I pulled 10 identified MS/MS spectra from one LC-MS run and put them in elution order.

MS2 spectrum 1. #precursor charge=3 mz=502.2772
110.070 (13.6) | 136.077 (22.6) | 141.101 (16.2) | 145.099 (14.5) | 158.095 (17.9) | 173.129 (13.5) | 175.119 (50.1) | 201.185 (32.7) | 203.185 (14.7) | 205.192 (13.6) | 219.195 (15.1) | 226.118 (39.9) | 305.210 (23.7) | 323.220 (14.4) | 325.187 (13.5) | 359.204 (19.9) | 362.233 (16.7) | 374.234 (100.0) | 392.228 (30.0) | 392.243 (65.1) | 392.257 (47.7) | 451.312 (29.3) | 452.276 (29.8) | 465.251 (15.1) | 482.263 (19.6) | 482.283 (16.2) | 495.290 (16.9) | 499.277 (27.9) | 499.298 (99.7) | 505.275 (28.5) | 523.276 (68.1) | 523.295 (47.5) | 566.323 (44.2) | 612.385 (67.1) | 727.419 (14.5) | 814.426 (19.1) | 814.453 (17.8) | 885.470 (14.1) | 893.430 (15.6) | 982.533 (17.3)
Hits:
#1 (+304.21)-SMPASDLPQVR: almost certain, 99%
Bonds covered: 8 of 10
Assigned peaks:
- y1-NH3, 158.10
- y1, 175.12
- int PQ, 226.12
- tag ion, 305.21
- int PQV, 325.19
- b1, 392.24
- a2, 495.29
- y4, 499.30
- b2-H2O, 505.28
- b2, 523.28
- y5, 612.39
- y6, 727.42
- y7, 814.45
- y8, 885.47
- b6, 893.43
- y9, 982.53

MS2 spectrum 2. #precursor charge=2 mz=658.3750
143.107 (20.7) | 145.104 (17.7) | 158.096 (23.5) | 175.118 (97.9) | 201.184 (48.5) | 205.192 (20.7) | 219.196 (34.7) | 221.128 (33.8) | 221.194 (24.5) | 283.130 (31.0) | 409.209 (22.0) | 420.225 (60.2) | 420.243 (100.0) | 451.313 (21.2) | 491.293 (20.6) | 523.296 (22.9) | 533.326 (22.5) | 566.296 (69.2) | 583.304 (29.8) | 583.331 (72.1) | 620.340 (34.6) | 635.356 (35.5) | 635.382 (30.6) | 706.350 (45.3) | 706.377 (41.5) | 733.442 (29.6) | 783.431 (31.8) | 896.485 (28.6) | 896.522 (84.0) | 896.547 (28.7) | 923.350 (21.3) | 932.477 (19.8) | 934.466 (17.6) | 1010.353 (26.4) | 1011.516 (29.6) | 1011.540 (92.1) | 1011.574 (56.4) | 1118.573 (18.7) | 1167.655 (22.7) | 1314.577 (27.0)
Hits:
#1 (+304.21)-DLSLPPVDR: almost certain, 99%
Bonds covered: 4 of 8
Assigned peaks:
- y1-NH3, 158.10
- y1, 175.12
- int PPVD, 409.21
- b1, 420.24
- b2, 533.33
- y5-NH3, 566.30
- y5, 583.33
- b4, 733.44
- y7, 783.43
- y8, 896.52

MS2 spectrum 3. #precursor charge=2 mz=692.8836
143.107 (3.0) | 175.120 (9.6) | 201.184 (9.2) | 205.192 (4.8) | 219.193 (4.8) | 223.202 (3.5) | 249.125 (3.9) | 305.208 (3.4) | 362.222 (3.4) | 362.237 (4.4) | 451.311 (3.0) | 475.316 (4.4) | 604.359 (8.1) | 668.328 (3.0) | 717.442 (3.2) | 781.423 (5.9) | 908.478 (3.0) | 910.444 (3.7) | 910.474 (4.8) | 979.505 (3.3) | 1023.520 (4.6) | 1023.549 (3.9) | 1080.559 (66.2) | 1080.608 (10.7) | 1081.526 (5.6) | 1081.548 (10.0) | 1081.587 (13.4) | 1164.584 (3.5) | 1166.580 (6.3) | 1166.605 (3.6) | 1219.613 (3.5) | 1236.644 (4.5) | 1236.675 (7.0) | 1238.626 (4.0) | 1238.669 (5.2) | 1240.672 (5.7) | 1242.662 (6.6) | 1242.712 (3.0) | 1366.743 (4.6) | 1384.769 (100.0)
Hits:
#1 (+304.21)-GLEISGTFTR: highly likely, 90%
Bonds covered: 5 of 9
Assigned peaks:
- y1, 175.12
- b1, 362.24
- b2, 475.32
- b3, 604.36
- y6, 668.33
- b4, 717.44
- y7, 781.42
- y8, 910.47
- y9, 1023.55
- precursor, 1384.77

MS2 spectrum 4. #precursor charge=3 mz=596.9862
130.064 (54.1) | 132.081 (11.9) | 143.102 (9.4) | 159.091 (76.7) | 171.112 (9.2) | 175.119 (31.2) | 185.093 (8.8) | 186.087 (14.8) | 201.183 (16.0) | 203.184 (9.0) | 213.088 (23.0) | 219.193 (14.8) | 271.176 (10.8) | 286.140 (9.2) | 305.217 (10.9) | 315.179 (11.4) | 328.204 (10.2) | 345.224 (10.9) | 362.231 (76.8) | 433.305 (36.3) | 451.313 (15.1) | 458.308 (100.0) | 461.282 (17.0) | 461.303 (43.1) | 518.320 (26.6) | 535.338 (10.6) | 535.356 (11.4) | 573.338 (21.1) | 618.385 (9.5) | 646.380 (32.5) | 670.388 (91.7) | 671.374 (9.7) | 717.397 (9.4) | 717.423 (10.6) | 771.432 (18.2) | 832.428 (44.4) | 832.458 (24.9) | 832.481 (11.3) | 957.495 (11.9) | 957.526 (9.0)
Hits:
#1 (+304.21)-GVGQADWTPDLGLR: almost certain, 99%
Bonds covered: 12 of 13
Assigned peaks:
- imm W, 159.09
- int LG, 171.11
- y1, 175.12
- int PD-CO, 185.09
- int GQ, 186.09
- int PD, 213.09
- y2-NH3, 271.18
- int DLG, 286.14
- y3-NH3, 328.20
- y3, 345.22
- b1, 362.23
- a2, 433.31
- y4, 458.31
- b2, 461.30
- b3, 518.32
- y5, 573.34
- a4, 618.39
- b4, 646.38
- y6, 670.39
- b5, 717.42
- y7, 771.43
- b6, 832.46
- y8, 957.53

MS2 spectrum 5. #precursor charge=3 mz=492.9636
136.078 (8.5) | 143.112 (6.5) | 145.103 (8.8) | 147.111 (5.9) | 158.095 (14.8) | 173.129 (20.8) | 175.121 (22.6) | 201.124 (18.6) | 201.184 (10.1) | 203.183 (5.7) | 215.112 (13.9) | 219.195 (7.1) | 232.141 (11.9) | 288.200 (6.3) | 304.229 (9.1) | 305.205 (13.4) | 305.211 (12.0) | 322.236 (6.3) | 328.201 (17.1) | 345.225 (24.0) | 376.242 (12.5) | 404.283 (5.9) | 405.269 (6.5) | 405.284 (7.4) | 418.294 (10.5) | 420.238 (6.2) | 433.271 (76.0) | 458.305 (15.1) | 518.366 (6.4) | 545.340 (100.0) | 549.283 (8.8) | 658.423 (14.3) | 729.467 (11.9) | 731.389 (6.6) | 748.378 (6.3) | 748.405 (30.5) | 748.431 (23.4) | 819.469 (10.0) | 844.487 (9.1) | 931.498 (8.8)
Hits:
#1 (+304.21)-QLSDAISIIGR: almost certain, 99%
Bonds covered: 9 of 10
Assigned peaks:
- y1-NH3, 158.10
- int LS-CO, 173.13
- y1, 175.12
- int LS, 201.12
- y2-NH3, 215.11
- y2, 232.14
- tag ion, 305.21
- y3-NH3, 328.20
- y3, 345.23
- a1, 405.27
- b1, 433.27
- y4, 458.31
- a2, 518.37
- y5, 545.34
- y6, 658.42
- y7, 729.47
- b4-NH3, 731.39
- b4, 748.41
- y8, 844.49

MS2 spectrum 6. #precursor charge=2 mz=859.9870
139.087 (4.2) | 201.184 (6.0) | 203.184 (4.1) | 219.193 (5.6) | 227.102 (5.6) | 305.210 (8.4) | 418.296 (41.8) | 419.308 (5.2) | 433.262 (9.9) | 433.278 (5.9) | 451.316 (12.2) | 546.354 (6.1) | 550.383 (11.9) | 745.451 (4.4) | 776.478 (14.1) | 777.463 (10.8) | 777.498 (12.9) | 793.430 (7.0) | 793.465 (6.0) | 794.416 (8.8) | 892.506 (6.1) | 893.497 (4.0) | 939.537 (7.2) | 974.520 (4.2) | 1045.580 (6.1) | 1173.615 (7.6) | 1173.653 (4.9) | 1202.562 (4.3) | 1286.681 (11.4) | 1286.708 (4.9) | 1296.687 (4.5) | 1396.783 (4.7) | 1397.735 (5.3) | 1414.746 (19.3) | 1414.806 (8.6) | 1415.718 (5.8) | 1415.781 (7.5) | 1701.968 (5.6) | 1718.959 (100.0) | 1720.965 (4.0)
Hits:
#1 (+304.21)-QLQALSSELAQAR: highly likely, 90%
Bonds covered: 4 of 12
Assigned peaks:
- tag ion, 305.21
- b1, 433.28
- b2, 546.35
- b4, 745.45
- y9, 974.52
- y10, 1045.58
- y11, 1173.62
- y12, 1286.71
- precursor, 1718.96

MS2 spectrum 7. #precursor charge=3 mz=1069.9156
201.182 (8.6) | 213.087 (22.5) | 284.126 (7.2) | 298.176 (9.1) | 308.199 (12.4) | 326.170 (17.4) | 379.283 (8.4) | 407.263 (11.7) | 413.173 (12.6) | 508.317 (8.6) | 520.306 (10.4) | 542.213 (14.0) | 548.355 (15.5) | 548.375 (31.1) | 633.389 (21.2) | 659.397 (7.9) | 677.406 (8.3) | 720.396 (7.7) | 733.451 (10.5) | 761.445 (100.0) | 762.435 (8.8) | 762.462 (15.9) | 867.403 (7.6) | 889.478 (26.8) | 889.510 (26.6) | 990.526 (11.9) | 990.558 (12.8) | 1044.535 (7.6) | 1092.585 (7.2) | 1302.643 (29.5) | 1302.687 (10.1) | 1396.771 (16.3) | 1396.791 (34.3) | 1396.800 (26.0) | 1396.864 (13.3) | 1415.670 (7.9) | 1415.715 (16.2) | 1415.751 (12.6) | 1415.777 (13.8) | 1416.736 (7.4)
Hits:
#1 (+304.21)-GTGLQPGEEELPDIAPPLVTPDEPK(+304.21): highly likely, 90%
Bonds covered: 10 of 24
Assigned peaks:
- int PD, 213.09
- int VTP, 298.18
- int PPL, 308.20
- int LPD, 326.17
- int PPLV, 407.26
- b3, 520.31
- y2, 548.38
- b4, 633.39
- y3-H2O, 659.40
- y3, 677.41
- a5, 733.45
- b5, 761.45
- y5, 889.48
- y6, 990.53
- b10, 1302.64
- y10, 1396.80
- b11, 1415.72

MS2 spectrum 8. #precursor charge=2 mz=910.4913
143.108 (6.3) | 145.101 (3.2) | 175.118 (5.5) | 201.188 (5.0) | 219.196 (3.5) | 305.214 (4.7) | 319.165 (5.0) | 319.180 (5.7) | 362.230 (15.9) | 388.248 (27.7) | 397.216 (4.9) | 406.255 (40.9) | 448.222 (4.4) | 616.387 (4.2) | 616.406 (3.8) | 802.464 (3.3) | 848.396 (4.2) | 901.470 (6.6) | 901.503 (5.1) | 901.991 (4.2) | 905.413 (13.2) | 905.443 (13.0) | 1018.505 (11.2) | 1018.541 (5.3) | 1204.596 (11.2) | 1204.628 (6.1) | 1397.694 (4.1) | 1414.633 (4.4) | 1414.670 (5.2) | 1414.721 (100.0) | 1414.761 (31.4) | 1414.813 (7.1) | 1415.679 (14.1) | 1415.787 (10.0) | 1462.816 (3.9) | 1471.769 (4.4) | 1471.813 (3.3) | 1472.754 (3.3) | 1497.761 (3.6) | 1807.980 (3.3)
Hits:
#1 (+304.21)-TPLWIGLASEEGSR: almost certain, 99%
Bonds covered: 8 of 13
Assigned peaks:
- y1, 175.12
- tag ion, 305.21
- y3, 319.17
- b1, 406.26
- y4, 448.22
- b3, 616.41
- b4, 802.46
- y8, 848.40
- precursor-H2O^2, 901.50
- precursor-NH3^2, 901.99
- y9, 905.44
- y10, 1018.51
- y11, 1204.60
- y13-NH3, 1397.69
- y13, 1414.72

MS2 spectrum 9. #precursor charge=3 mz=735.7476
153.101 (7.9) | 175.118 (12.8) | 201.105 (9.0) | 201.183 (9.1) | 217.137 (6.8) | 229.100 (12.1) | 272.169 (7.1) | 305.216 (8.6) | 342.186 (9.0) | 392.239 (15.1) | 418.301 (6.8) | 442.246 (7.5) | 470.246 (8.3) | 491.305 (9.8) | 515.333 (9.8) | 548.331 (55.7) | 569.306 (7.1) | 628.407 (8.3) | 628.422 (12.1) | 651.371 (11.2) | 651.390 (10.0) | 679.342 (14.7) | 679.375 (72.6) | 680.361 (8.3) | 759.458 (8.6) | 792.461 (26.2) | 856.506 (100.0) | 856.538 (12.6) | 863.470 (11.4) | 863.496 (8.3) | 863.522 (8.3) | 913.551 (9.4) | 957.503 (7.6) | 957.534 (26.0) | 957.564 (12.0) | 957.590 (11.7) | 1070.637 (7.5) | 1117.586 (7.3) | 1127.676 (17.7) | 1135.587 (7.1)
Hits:
#1 (+304.21)-SVGMIAGGTGITPMLQVIR: almost certain, 99%
Bonds covered: 14 of 18
Assigned peaks:
- y1, 175.12
- int PM-CO, 201.11
- int PM, 229.10
- int PML, 342.19
- b1, 392.24
- b2, 491.31
- y4, 515.33
- b3, 548.33
- y5, 628.41
- b4, 679.38
- y6, 759.46
- b5, 792.46
- y7, 856.51
- b6, 863.50
- y8, 957.56
- y9, 1070.64
- b10-H2O, 1117.59
- y10, 1127.68
- b10, 1135.59

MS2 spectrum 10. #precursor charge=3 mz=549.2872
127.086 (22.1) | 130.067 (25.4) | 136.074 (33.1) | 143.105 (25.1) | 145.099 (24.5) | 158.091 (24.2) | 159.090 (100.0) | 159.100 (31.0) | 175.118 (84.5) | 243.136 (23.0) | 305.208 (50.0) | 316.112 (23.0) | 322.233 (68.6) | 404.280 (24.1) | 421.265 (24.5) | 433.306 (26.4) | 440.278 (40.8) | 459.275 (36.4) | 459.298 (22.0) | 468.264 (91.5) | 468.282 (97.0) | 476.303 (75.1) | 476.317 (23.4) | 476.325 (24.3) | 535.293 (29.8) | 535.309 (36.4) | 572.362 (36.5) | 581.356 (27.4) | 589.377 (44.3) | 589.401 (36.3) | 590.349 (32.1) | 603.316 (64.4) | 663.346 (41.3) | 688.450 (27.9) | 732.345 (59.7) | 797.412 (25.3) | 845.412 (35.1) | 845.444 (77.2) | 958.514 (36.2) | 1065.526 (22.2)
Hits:
#1 (+304.21)-YITDWQNVFR: almost certain, 99%
Bonds covered: 5 of 9
Assigned peaks:
- imm Y, 136.07
- y1-NH3, 158.09
- imm W, 159.09
- y1, 175.12
- tag ion, 305.21
- a1, 440.28
- b1, 468.28
- y4, 535.29
- b2, 581.36
- y5, 663.35
- y8, 1065.53

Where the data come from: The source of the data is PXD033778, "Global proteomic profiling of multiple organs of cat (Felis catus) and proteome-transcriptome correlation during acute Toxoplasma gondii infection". The sample derives from Felis catus. The sample: time: 7 days post-infection. Enzyme used for proteolysis: trypsin. Acquisition was done on TripleTOF 5600.